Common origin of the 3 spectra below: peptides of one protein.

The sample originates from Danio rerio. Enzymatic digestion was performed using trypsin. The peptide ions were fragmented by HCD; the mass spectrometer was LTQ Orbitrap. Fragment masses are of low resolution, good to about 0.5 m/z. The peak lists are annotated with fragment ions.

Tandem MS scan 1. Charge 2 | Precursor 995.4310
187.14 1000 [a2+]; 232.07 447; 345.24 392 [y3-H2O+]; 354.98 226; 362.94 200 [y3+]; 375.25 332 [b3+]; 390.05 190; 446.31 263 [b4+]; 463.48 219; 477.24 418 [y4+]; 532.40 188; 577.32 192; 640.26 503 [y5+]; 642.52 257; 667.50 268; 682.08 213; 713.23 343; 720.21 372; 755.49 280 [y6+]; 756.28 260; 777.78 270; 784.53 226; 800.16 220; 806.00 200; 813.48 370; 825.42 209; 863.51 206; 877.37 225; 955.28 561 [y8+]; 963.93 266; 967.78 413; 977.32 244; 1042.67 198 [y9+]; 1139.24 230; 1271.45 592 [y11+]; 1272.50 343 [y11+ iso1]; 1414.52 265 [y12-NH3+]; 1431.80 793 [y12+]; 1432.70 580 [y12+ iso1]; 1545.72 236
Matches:
#1 TIC(+57.02)ALC(+57.02)NDSSLDYNESK, near certain, 99%

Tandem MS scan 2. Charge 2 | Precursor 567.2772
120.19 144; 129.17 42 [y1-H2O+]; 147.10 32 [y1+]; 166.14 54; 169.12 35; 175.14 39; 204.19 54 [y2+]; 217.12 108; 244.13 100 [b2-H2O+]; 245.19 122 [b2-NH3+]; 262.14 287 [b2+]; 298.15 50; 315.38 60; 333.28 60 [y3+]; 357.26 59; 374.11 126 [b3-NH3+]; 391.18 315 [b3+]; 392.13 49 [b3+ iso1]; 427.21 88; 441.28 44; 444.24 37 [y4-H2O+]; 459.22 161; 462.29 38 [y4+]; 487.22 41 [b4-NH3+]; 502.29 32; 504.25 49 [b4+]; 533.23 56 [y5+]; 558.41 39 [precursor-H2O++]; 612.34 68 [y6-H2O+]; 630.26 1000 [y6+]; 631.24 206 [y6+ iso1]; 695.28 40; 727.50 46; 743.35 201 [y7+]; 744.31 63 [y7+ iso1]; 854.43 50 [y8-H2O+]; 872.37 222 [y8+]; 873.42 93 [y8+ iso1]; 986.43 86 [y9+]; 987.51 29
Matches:
#1 FNELPAEEGK, near certain, 99%

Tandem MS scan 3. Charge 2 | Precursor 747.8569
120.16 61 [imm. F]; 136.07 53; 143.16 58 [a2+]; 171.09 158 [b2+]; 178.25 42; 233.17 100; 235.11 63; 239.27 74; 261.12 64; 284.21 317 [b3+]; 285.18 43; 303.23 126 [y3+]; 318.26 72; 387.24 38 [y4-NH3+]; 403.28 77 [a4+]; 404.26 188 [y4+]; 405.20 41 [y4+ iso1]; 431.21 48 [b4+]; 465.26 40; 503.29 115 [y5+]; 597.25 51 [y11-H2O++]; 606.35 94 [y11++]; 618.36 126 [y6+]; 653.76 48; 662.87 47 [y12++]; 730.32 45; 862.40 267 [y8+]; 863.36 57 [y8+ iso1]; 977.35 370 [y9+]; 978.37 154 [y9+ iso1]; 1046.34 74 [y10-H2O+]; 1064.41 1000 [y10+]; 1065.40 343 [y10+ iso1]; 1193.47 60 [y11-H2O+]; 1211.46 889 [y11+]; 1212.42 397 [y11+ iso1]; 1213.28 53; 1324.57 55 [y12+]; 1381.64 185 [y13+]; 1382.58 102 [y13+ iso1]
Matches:
#1 IGIFSDDEDVTGRA, near certain, 99%

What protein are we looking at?
Calcium-transporting ATPase (atp2a1, Q642Z0).

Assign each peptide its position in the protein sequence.
FNELPAEEGK (38-47), TICALCNDSSLDYNESK (415-431), IGIFSDDEDVTGRA (639-652).

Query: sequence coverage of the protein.
Coverage by residue: 41 of 994 (4%).